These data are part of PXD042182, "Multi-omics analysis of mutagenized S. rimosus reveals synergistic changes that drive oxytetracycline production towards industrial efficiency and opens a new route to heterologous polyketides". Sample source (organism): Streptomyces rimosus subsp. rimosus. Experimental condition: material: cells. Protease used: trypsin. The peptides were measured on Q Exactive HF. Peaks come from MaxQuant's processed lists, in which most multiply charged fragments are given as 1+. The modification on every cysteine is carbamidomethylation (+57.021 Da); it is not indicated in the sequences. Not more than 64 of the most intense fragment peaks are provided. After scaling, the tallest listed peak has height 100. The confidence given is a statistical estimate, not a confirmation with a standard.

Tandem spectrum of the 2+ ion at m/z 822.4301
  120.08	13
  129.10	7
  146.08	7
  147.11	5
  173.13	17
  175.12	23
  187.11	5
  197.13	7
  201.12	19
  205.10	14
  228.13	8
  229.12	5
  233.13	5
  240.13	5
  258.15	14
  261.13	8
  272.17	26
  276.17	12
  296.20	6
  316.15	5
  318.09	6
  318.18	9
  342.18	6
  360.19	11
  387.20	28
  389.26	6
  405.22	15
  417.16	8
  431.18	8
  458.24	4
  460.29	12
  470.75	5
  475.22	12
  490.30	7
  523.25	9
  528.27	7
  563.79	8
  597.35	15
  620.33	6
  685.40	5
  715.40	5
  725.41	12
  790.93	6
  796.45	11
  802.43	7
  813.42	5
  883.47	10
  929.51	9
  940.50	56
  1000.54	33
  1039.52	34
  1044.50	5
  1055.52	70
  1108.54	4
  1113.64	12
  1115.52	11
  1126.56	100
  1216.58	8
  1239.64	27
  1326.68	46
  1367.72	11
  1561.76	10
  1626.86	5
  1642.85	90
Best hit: FGLSLADGSAQHAITR (confident, 99%)
Theoretical neutral mass: 1642.8427 Da
Precursor error: +1.8 ppm
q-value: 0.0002
Protein: Diaminopimelate decarboxylase (lysA2, A0ABY3Z1W7)
Organism: Streptomyces rimosus
Observed mass: 1642.846 Da
Assignments:
1126.56 y11
1055.52 y10
940.50 y9
1326.68 y13
387.20 b4-18
1239.64 y12
175.12 y1
201.12 int LS
173.13 int LS-28
597.35 y5
405.22 b4
205.10 b2
258.15 int GLS
120.08 imm. F
276.17 y2
725.41 y6
460.29 y4
796.45 y7
883.47 y8
318.18 b3
563.79 y11^2+
528.27 y10^2+
620.33 y12^2+
389.26 y3
470.75 y9^2+
813.42 parent-18^2+
240.13 int GLS-18